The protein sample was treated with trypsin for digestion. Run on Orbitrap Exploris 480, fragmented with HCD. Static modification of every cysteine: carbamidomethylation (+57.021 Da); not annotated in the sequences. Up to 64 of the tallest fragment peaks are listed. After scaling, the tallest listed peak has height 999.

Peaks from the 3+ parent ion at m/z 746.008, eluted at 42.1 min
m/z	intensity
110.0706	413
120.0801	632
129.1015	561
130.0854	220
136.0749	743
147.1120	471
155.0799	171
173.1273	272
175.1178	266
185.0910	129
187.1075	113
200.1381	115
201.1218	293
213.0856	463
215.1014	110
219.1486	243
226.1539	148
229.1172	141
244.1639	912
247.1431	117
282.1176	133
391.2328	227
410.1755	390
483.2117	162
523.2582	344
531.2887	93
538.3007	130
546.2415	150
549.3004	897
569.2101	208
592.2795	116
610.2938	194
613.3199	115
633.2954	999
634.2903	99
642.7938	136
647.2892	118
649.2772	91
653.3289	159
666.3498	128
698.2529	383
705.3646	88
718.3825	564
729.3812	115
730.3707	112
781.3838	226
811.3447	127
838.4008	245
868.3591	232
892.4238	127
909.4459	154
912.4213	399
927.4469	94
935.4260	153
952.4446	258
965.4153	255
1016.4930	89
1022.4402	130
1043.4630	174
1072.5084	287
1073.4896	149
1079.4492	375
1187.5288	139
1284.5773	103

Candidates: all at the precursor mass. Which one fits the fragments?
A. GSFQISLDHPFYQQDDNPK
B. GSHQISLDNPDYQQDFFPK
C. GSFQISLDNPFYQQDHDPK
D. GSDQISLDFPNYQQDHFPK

(B)
Matched b and y ion counts: 2 for A, 17 for B, 2 for C and 3 for D.

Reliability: 99%
Fragment matches:
  147.1120 y1
  244.1639 y2
  391.2328 y3
  538.3007 y4
  653.3289 y5
  781.3838 y6
  909.4459 y7
  1072.5084 y8
  1187.5288 y9
  1284.5773 y10
  642.7938 y10 2+
  282.1176 b3
  410.1755 b4
  523.2582 b5
  610.2938 b6
  838.4008 b8
  952.4446 b9
  129.1015 y1-H2O
  130.0854 y1-NH3
  226.1539 y2-H2O
  892.4238 y7-NH3
  634.2903 y10-NH3 2+
  592.2795 b6-H2O
  705.3646 b7-H2O
  935.4260 b9-NH3
  173.1273 int. IS-CO
  185.0910 int. PD-CO
  201.1218 int. IS
  213.0856 int. PD
  229.1172 int. LD
  110.0706 immonium H
  120.0801 immonium F
  136.0749 immonium Y